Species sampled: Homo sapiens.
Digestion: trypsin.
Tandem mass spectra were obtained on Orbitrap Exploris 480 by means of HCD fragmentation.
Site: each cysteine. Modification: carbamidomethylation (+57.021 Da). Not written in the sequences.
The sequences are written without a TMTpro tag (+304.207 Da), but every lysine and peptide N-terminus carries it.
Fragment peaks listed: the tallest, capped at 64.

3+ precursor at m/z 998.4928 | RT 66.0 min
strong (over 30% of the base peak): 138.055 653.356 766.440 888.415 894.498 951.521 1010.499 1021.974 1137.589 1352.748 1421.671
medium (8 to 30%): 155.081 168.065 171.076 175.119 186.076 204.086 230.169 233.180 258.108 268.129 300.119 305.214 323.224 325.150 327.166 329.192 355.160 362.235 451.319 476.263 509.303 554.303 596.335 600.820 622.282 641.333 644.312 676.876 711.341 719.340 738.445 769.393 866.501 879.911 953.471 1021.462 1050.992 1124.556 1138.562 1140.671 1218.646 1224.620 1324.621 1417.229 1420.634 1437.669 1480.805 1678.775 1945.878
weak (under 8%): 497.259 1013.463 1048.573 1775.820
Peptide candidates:
  GFSGLQGPP[Oxidation]GPPGSP[Oxidation]GEQGPSGASGPAGPR, low, 45%
  GFSGLQGPP[Oxidation]GPP[Oxidation]GSPGEQGPSGASGPAGPR, very low, 30%
Measured neutral mass: 2992.457 Da
Peaks accounted for (first sequence): internal GP (155.08); internal P[Oxidation]G (171.08); y1 (175.12); internal EQ (258.11); internal GPP[Oxidation] (268.13); internal P[Oxidation]GE (300.12); tag ion (305.21); internal GPP[Oxidation]G (325.15); y3 (329.19); internal PGSP[Oxidation] (355.16); b1 (362.24); b2 (509.30); y6 (554.30); b3 (596.34); y7 (641.33); b4 (653.36); y16(2+) (719.34); a5 (738.45); b5 (766.44); y9 (769.39); a6 (866.50); y20-NH3(2+) (879.91); y20(2+) (888.42); b6 (894.50); b7 (951.52); y11 (953.47); y12 (1010.50); y23-NH3(2+) (1013.46); y23(2+) (1021.97); b8 (1048.57); y13 (1138.56); b10 (1218.65); y15 (1324.62); y16-NH3 (1420.63); y16 (1437.67); y19 (1678.78); y20 (1775.82); y22 (1945.88)